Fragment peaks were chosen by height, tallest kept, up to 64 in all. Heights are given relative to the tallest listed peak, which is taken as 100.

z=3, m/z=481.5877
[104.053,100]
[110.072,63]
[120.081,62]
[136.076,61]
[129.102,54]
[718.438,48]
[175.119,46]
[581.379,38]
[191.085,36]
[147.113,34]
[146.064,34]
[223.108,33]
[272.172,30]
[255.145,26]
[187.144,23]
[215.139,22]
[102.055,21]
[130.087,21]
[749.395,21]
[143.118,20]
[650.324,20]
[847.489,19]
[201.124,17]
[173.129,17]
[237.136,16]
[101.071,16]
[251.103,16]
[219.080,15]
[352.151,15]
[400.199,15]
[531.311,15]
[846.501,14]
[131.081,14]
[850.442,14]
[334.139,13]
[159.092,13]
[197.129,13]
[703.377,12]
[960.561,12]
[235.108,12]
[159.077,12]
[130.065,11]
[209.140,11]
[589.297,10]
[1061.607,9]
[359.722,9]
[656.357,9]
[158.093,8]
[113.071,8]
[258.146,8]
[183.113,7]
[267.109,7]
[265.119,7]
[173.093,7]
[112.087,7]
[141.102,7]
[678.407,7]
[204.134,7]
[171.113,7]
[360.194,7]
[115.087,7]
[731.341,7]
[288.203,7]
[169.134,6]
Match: MSYTLQ[Deamidated]HVPIPR [99%]
Backbone bonds with an ion: 9 of 11
Source protein: Glycine N-acyltransferase (GLYAT, Q6IB77)
Location: 275-286
Protein's organism: Homo sapiens
Measured neutral mass: 1441.741 Da
Matched peaks: 104.053: Imm-M; 110.072: Imm-H; 136.076: Imm-Y; 718.438: y6; 175.119: y1; 581.379: y5; 191.085: a2; 223.108: int. SY-CO; 272.172: y2; 255.145: y2-NH3; 187.144: int. TL-CO; 215.139: int. TL; 847.489: y7; 237.136: int. HV; 251.103: int. SY; 219.080: b2; 352.151: int. SYT; 531.311: y9^2; 334.139: int. SYT-H2O; 197.129: int. VP; 960.561: y8; 209.140: int. HV-CO; 1061.607: y9; 359.722: y6^2; 656.357: y11^2; 158.093: y1-NH3; 267.109: int. Q[Deamidated]H; 265.119: int. YT; 112.087: Imm-R-NH3; 169.134: int. VP-CO

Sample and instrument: Taxon: Homo sapiens. Recorded for this sample: material: liver tissue; method: LC-MS/MS, Q Exactive HF. Protein digestion was performed with trypsin. Fragmentation technique: HCD.